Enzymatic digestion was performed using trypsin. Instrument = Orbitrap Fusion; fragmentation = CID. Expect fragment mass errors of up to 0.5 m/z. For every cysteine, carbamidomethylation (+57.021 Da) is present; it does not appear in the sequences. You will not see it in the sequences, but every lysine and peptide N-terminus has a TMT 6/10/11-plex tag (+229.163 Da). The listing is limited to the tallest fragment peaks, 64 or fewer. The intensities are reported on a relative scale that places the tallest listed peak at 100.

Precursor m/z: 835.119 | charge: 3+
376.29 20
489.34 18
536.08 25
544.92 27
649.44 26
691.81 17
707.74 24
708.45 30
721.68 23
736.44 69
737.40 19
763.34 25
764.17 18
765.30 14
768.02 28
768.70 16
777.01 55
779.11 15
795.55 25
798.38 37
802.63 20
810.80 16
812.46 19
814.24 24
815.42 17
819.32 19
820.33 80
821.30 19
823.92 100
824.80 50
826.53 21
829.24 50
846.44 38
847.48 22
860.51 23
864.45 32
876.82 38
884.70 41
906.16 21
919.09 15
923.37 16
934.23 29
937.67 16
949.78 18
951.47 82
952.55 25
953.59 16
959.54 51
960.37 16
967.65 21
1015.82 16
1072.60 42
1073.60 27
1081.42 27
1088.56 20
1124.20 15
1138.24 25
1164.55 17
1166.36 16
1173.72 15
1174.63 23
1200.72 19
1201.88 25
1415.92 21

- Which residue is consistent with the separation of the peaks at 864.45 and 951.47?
  That is a gap of 87.02, so it matches serine (S) (residue mass 87.03).

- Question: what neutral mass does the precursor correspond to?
  (m/z − 1.00728) × 3 = 2502.335 Da.

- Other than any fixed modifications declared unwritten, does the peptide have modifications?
  The answer is no.

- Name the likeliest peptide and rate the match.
    LTCLELIQNTHSQSCLK	0.99

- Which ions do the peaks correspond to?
  y1 = 376.29; y2 = 489.34; y3 = 649.44; y4 = 736.44; y5 = 864.45; y6 = 951.47; y7 = 1088.56; y7^2 = 544.92; b5 = 846.44; b6 = 959.54; b7 = 1072.60; b8 = 1200.72; b10^2 = 708.45; b11^2 = 777.01; b12^2 = 820.33; b13^2 = 884.70; b11-18^2 = 768.02; b14-18^2 = 919.09; y4+i = 737.40; y6+i = 952.55; b6+i = 960.37; b7+i = 1073.60

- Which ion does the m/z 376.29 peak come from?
  Peak m/z 376.29 -> y1: the last residue (K), charge 1+.

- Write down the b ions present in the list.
  b5, b6, b7, b8, b10, b11, b12 and b13.